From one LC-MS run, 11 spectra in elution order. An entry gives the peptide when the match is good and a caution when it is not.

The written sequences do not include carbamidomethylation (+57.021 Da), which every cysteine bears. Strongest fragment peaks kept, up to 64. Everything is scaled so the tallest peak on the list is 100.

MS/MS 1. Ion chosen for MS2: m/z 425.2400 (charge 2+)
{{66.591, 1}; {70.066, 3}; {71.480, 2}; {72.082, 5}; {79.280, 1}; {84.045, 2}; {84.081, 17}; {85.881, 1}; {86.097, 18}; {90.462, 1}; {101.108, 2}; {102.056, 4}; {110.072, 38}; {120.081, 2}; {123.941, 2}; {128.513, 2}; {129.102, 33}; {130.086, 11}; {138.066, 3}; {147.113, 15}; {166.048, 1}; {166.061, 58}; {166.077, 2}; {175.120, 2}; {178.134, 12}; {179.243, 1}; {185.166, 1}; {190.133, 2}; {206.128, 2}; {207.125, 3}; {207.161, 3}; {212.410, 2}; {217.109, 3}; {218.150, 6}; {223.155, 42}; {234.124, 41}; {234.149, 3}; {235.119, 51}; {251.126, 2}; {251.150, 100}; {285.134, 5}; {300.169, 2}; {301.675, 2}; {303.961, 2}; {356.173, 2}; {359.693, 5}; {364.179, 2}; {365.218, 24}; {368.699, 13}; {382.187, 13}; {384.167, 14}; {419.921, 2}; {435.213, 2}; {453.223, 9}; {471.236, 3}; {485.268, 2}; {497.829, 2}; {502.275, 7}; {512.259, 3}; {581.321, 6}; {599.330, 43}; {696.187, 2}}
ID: LHPHFAK
Probability correct: 99%
Intensity explained: 69%
Protein match: Hexokinase-2 (Hk2, O08528)
Taxon: Mus musculus
Observed mass: 848.465 Da
Residues whose order the peaks leave open: none
Peak labels:
b2: 251.150
internal HP: 235.119
y5: 599.330
a2: 223.155
immonium H: 110.072
y1-H2O: 129.102
y3: 365.218
immonium L/I: 86.097
immonium K-NH3: 84.081
y1: 147.113
y6^2+: 368.699
internal PHF: 382.187
y1-NH3: 130.086
internal PHFA: 453.223
y4: 502.275
y2: 218.150
internal HF: 285.134
immonium P: 70.066
internal HP-CO: 207.125
y5^2+: 300.169
immonium F: 120.081
internal HFA: 356.173
immonium K: 101.108

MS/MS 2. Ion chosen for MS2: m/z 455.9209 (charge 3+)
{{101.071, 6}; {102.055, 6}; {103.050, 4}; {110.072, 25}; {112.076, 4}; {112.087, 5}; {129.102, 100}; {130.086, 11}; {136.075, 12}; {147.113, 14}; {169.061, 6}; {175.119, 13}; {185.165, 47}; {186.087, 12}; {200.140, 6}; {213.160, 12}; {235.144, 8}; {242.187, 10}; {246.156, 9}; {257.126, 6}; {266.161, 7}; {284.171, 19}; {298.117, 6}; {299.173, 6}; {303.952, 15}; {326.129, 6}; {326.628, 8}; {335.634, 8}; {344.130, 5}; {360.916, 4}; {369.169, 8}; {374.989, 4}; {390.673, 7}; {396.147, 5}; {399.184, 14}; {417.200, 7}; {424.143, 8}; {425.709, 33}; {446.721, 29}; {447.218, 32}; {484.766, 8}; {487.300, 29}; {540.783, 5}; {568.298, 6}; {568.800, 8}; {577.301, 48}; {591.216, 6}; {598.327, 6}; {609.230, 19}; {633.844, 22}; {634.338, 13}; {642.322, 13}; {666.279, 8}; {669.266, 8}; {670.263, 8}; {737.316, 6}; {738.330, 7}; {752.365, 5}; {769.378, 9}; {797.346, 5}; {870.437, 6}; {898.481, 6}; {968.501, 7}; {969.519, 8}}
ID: VLGQAKQEVEHK
Probability correct: 99%
Intensity explained: 46%
Protein match: Myosin-11 (Myh11, O08638)
Taxon: Mus musculus
Observed mass: 1364.741 Da
Residues whose order the peaks leave open: G3-Q4, A5-K6, Q7-E10
Peak labels:
y1-H2O: 129.102
y10^2+: 577.301
a2: 185.165
immonium H: 110.072
y11^2+: 633.844
y2: 284.171
y1: 147.113
b2: 213.160
y1-NH3: 130.086
a3: 242.187
y6: 769.378
y10-H2O^2+ isotope: 568.800
y8^2+: 484.766
y2-H2O: 266.161
y10-H2O^2+: 568.298
internal LGQ: 299.173
internal GQA: 257.126
immonium Q: 101.071
immonium E: 102.055
y6-NH3: 752.365

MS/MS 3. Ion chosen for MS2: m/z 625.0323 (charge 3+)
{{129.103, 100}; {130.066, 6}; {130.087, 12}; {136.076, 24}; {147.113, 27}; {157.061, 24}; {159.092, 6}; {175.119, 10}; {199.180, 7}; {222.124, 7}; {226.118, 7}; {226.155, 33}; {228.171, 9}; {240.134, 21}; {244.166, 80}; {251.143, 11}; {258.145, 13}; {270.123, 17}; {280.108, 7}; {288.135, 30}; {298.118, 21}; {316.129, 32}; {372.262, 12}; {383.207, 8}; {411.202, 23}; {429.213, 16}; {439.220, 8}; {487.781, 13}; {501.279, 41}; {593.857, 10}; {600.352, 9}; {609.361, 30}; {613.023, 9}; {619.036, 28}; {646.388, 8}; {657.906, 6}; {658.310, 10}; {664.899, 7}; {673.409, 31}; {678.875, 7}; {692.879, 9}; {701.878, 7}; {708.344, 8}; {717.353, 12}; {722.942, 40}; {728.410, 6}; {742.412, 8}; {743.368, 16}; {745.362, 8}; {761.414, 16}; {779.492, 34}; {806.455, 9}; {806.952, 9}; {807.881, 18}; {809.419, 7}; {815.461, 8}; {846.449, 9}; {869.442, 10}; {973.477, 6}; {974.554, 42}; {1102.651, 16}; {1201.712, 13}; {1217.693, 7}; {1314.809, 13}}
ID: EWLVKPIRDQHVKPK
Probability correct: 99%
Intensity explained: 58%
Protein match: Titin (Ttn, A2ASS6)
Taxon: Mus musculus
Observed mass: 1872.075 Da
Residues whose order the peaks leave open: E1-W2, P6-H11
Peak labels:
y1-H2O: 129.103
y2: 244.166
y12^2+: 722.942
y13^2+: 779.492
y2-H2O: 226.155
b2: 316.129
y11^2+: 673.409
y10^2+: 609.361
a2: 288.135
prec-H2O^3+: 619.036
y1: 147.113
b3-H2O: 411.202
b2-H2O: 298.118
b3: 429.213
y9-H2O: 1102.651
y1-NH3: 130.087
y3: 372.262
y10-H2O^2+: 600.352
b13-NH3^2+: 806.952
internal VK: 228.171
b11-H2O^2+: 692.879
b13-H2O^2+: 806.455
b12-H2O^2+: 742.412
b13^2+: 815.461
y11-NH3^2+: 664.899
b11^2+: 701.878
immonium W: 159.092

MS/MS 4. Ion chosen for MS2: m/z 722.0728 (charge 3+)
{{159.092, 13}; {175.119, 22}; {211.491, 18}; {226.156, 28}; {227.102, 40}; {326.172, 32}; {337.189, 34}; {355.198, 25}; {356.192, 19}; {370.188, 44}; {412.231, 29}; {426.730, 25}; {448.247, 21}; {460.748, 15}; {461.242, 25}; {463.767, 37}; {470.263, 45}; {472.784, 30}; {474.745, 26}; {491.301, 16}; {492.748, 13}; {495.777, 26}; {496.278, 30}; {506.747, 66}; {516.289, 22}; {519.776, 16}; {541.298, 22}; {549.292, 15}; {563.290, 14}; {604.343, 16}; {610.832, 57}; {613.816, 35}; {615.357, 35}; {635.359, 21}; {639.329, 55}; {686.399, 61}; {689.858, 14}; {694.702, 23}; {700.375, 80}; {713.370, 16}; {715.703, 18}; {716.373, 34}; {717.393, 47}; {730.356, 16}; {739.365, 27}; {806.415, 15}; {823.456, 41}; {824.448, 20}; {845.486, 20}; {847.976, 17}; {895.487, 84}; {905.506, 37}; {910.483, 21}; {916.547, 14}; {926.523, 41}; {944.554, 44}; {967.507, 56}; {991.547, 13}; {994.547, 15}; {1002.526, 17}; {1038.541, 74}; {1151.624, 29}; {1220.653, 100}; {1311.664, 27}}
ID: KPEPPPAKVPEVPKEAPPEK
Probability correct: 90%
Intensity explained: 39%
Protein match: Titin (Ttn, A2ASS6)
Taxon: Mus musculus
Observed mass: 2163.197 Da
Residues whose order the peaks leave open: K1-P2, P4-A7, P10-E11, P13-E15, P17-K20
Peak labels:
y11: 1220.653
y8: 895.487
b7-NH3: 700.375
y11^2+: 610.832
b7: 717.393
y4: 470.263
b9: 944.554
y17^2+: 905.506
b3-H2O: 337.189
internal VPE: 326.172
b9^2+: 472.784
b2: 226.156
b3: 355.198
y5: 541.298
b12^2+: 635.359
y8^2+: 448.247
b8: 845.486
b16^2+: 847.976
internal PPPAK: 491.301
y9: 994.547
Likely interfering peptide: RINM[Oxidation]AHLCIAGSHAVNGVAR/3 at m/z 721.71, with y1 175.119, y5 516.289, y6 615.357, b6 739.365, y8 823.456, y9 910.483, y10 967.507, y11 1038.541, y12 1151.624, y13 1311.664

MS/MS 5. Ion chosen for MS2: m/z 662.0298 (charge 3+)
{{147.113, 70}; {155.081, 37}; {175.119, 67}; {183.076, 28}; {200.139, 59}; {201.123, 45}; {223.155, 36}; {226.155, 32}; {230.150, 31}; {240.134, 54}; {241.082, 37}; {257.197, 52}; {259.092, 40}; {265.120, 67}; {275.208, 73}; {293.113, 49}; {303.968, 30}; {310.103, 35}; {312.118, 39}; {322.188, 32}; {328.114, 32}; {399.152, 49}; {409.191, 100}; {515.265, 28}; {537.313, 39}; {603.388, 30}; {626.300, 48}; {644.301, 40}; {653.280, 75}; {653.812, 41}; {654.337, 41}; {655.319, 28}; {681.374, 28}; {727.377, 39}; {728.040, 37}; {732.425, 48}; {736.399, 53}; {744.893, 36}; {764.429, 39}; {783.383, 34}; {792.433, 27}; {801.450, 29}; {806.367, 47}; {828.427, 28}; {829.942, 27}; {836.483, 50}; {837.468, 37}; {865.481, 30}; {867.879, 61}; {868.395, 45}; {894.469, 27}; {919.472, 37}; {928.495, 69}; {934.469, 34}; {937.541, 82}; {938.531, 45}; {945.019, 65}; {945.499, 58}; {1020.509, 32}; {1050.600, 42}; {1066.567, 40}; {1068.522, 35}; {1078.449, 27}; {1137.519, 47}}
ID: KPTYDGGSKITGYIVEKK
Probability correct: 90%
Intensity explained: 23%
Protein match: Titin (Ttn, A2ASS6)
Taxon: Mus musculus
Observed mass: 1983.068 Da
Residues whose order the peaks leave open: T3-S8, G12-E16
Peak labels:
y8: 937.541
y2: 275.208
y1: 147.113
y17^2+: 928.495
y2-H2O: 257.197
y7: 836.483
b8: 806.367
y9: 1050.600
b6-H2O: 644.301
b17^2+: 919.472
b9: 934.469
b2: 226.155
b10-H2O^2+: 515.265

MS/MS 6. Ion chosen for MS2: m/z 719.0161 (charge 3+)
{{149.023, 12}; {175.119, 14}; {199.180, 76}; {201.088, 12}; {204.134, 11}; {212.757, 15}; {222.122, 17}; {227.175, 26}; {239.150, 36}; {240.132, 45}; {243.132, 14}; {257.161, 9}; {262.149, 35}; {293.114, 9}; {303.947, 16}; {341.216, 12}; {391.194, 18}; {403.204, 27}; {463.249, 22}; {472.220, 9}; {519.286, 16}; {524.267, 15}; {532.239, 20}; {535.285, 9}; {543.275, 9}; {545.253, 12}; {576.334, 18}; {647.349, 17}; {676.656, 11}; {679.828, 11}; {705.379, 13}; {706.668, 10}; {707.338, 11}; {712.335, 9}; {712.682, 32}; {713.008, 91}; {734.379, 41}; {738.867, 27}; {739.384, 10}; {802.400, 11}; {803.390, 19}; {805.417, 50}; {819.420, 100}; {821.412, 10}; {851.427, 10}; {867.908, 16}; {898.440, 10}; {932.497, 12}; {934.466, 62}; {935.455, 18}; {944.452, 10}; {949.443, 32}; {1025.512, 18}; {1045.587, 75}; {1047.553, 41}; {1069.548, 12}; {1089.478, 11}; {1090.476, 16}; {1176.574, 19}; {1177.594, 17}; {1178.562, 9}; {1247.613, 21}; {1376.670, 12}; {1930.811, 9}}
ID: QKYEETQAELEASQKESR isolated at M+1
Probability correct: 90%
Intensity explained: 55%
Observed mass: 2154.026 Da (M+1 peak)
Residues whose order the peaks leave open: Q1-K2, T6-Q7
Peak labels:
prec-NH3^3+: 713.008
y8: 934.466
y7: 805.417
b2-NH3: 240.132
y9: 1047.553
y6: 734.379
b2-H2O: 239.150
y2: 262.149
prec-H2O^3+: 712.682
y16^2+: 949.443
y13^2+: 738.867
y7^2+: 403.204
y11: 1247.613
b4-NH3: 532.239
y14^2+: 803.390
y10: 1176.574
y3: 391.194
y5: 647.349
y15^2+: 867.908
y4: 519.286
b9-NH3: 1090.476
y9^2+: 524.267
y1: 175.119
internal EL: 243.132
b9-H2O^2+: 545.253
internal AE: 201.088
y12-NH3^2+: 679.828
b9-H2O: 1089.478
internal YE: 293.114
b2: 257.161

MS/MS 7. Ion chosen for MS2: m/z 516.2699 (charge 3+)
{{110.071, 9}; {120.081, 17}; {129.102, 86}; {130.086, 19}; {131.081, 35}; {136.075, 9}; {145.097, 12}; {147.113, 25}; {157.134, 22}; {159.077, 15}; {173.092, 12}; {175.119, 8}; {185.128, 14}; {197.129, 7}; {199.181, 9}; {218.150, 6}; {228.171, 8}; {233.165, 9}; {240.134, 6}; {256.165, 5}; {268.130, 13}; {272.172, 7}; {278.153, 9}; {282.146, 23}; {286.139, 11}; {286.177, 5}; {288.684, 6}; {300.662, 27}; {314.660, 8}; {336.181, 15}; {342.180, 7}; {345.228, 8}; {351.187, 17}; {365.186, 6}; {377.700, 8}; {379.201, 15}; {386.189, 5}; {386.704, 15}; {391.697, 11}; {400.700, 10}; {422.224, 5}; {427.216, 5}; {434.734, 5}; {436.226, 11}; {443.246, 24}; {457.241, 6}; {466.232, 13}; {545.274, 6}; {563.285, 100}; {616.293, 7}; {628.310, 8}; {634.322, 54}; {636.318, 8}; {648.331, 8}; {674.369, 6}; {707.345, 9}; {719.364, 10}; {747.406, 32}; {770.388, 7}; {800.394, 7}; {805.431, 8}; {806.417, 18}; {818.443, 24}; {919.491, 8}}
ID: KFQPQGNIMGEVAK
Probability correct: 90%
Intensity explained: 43%
Protein match: Solute carrier family 15 member 1 (Slc15a1, Q3UWE2)
Taxon: Mus musculus
Observed mass: 1545.788 Da
Residues whose order the peaks leave open: K1-F2, Q3-N7, M9-V12
Peak labels:
y11-H2O^2+: 563.285
y1-H2O: 129.102
y6: 634.322
y7: 747.406
y1: 147.113
y1-NH3: 130.086
immonium F: 120.081
internal GEV-H2O: 268.130
internal GEV: 286.139
b7-H2O^2+: 391.697
b7^2+: 400.700
y12^2+: 636.318
b7: 800.394
b8^2+: 457.241
y2: 218.150
y8-H2O^2+: 422.224

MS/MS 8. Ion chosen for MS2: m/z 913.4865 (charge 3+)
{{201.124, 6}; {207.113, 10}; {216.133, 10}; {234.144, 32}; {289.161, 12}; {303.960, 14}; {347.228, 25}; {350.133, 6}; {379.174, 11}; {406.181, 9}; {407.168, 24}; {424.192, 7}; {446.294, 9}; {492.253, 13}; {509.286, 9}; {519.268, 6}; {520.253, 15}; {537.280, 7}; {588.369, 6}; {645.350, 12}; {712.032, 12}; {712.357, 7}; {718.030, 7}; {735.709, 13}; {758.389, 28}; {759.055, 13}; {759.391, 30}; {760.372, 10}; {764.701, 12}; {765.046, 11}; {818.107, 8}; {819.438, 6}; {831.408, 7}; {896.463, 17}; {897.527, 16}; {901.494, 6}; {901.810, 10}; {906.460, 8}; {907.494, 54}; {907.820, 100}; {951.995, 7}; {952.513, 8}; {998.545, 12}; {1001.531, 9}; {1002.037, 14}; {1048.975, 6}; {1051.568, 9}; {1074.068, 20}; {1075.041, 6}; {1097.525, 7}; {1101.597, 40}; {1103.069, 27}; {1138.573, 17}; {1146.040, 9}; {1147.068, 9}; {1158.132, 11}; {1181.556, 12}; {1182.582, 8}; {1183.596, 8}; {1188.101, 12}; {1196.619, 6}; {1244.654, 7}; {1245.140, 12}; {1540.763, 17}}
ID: QGTHITVVAHSRPVGHCLEAAAVLSK
Probability correct: 90%
Intensity explained: 50%
Protein match: Pyruvate dehydrogenase E1 component subunit beta, mitochondrial (Pdhb, Q9D051)
Taxon: Mus musculus
Observed mass: 2737.438 Da
Residues whose order the peaks leave open: Q1-T3, T6-V7, H10-A20, S25-K26
Peak labels:
prec-NH3^3+: 907.820
b9: 907.494
y21^2+: 1101.597
y2: 234.144
y3: 347.228
b4-NH3: 407.168
b22-NH3^2+: 1138.573
b5-NH3: 520.253
y19^2+ isotope: 1002.037
b23-NH3^2+: 1188.101
y22^2+: 1158.132
y2-H2O: 216.133
y4: 446.294
b22^2+: 1147.068
y19^2+: 1001.531
b4-H2O: 406.181
y23^3+: 818.107
b4: 424.192
b5: 537.280
y18^2+: 951.995
b24-NH3^2+: 1244.654
b5-H2O: 519.268
b8-NH3: 819.438
b23^2+: 1196.619
y6: 588.369
internal TV: 201.124

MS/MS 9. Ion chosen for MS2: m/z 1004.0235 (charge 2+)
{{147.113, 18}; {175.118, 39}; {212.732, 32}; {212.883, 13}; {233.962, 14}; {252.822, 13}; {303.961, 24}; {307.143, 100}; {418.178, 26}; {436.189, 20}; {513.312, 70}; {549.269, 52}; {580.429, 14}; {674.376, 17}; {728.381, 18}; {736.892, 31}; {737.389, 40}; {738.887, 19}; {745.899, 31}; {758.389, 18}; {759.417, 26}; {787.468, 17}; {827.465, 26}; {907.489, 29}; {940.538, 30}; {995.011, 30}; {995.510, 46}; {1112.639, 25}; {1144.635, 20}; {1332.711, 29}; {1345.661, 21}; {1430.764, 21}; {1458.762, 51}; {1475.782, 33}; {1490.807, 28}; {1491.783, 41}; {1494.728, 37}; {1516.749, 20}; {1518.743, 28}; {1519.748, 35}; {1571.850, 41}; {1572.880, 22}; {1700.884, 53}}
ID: RLKDTGGVLGTSCILECK
Probability correct: 90%
Intensity explained: 43%
Protein match: Titin (Ttn, A2ASS6)
Taxon: Mus musculus
Observed mass: 2006.032 Da
Residues whose order the peaks leave open: R1-D4, T5-V8, L9-I14
Peak labels:
y2: 307.143
b4: 513.312
b16: 1700.884
y4: 549.269
b14: 1458.762
prec-NH3^2+: 995.510
b15: 1571.850
y14: 1494.728
prec-H2O^2+: 995.011
b8: 827.465
y3-H2O: 418.178
y3: 436.189
y1: 147.113

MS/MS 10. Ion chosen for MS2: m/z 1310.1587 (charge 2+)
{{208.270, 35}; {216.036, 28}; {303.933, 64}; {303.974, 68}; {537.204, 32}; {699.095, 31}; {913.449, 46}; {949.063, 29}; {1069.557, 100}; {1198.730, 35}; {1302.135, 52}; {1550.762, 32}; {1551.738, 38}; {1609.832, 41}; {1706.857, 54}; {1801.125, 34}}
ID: NSSGHAQGSAIVNVLDRPGPCQNLK
Probability correct: 60%
Observed mass: 2618.303 Da
Peak labels:
y9: 1069.557
b17: 1706.857
y8: 913.449
y14: 1609.832
b16: 1550.762
b6-NH3: 537.204

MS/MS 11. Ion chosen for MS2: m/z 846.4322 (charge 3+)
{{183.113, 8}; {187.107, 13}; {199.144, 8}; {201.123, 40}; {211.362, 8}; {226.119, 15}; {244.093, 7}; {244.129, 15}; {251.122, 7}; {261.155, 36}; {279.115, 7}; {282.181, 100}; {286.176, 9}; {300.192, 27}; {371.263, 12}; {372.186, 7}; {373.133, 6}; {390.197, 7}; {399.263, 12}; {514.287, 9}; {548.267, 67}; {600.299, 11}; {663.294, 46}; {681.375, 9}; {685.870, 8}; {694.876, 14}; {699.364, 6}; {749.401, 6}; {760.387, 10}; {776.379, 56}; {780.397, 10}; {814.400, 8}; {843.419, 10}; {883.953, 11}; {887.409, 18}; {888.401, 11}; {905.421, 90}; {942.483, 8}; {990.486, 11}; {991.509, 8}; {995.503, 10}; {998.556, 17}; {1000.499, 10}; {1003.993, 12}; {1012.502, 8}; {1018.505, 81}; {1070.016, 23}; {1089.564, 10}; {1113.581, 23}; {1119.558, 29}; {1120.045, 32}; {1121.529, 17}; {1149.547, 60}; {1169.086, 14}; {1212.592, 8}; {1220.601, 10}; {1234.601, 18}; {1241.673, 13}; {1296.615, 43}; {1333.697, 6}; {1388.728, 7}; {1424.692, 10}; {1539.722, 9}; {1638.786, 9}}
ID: LSVVDQEKVDKFMIELDGTENK
Probability correct: 99%
Intensity explained: 84%
Protein match: Beta-enolase (Eno3, P21550)
Taxon: Mus musculus
Observed mass: 2536.275 Da
Residues whose order the peaks leave open: Q6-E7, G18-T19, N21-K22
Peak labels:
b3-H2O: 282.181
y8: 905.421
y9: 1018.505
y5: 548.267
y10: 1149.547
y7: 776.379
y6: 663.294
y11: 1296.615
b2: 201.123
y2: 261.155
y19^2+: 1119.558
b3: 300.192
y18^2+: 1070.016
b10: 1113.581
y8-H2O: 887.409
b9: 998.556
y2-NH3: 244.129
b12^2+: 694.876
y20^2+: 1169.086
internal SV: 187.107
b11: 1241.673
b4: 399.263
a4: 371.263
y17-NH3^2+: 1003.993
y15^2+: 883.953
y8-NH3: 888.401
b17^2+: 995.503
b13^2+: 760.387
y9-H2O: 1000.499
y12: 1424.692
y14: 1638.786
internal SVV: 286.176
b5: 514.287
y13: 1539.722
b2-H2O: 183.113
y21^2+: 1212.592
b12-H2O^2+: 685.870
internal VV: 199.144
y17^2+: 1012.502
y3-H2O: 372.186
internal FM-CO: 251.122
internal FM: 279.115
internal DQ: 244.093
b12: 1388.728
y3: 390.197
internal DQE: 373.133

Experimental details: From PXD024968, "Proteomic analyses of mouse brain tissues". The sample was prepared from Mus musculus. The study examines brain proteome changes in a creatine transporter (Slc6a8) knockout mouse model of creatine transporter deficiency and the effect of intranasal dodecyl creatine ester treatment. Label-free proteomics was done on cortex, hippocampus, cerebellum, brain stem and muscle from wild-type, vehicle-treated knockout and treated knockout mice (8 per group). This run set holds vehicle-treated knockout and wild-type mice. The protease here was trypsin. Which instrument and fragmentation? Q Exactive HF and HCD.